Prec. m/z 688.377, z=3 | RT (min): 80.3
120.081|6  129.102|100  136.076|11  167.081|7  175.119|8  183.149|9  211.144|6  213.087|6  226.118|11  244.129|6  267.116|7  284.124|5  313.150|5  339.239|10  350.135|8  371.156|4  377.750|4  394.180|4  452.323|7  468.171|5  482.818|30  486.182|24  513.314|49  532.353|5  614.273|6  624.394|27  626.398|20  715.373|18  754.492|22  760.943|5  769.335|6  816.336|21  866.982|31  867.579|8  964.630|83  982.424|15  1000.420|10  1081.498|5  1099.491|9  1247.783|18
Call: SDKPN(deam)ASDPSVPLKIPLQR (confidence 98%)
PTMs: deamidation on N5 | Formula: C90H151N25O30 | Calculated monoisotopic mass: 2062.1059 Da | Backbone bonds with an ion: 11 of 18 | Source protein: Mitochondrial genome maintenance exonuclease 1 (MGME1, Q9BQP7) | Taxon: Homo sapiens | Precursor neutral mass: 2062.109 Da | Residues whose order the peaks leave open: S1-K3, P4-N5, S7-D8, P9-S10, P16-Q18
Annotation: y1+ at 175.119, PL-CO internal at 183.149, PL internal at 211.144, PN(deam) internal at 213.087, DK internal at 244.129, PN(deam)A internal at 284.124, b3-H2O+ at 313.150, PLK internal at 339.239, PN(deam)AS internal at 371.156, y6++ at 377.750, PLKI internal at 452.323, y8++ at 482.818, PN(deam)ASD internal at 486.182, y4+ at 513.314, y9++ at 532.353, b6+ at 614.273, y11++ at 624.394, y5+ at 626.398, y6+ at 754.492, y14++ at 760.943, b8+ at 816.336, y16++ at 866.982, y7+ at 867.579, y8+ at 964.630, b10+ at 1000.420, b11+ at 1099.491, y11+ at 1247.783

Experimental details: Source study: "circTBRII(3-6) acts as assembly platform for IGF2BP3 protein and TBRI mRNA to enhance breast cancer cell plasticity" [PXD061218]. This sample is of Homo sapiens origin. Sample conditions: strain: MDA-MB-231; material: cell lysate; extract: RNA pull-down with biotinylated antisense probe, on-bead tryptic digest. Digested with trypsin. Fragmentation: HCD; instrument: Orbitrap Exploris 480.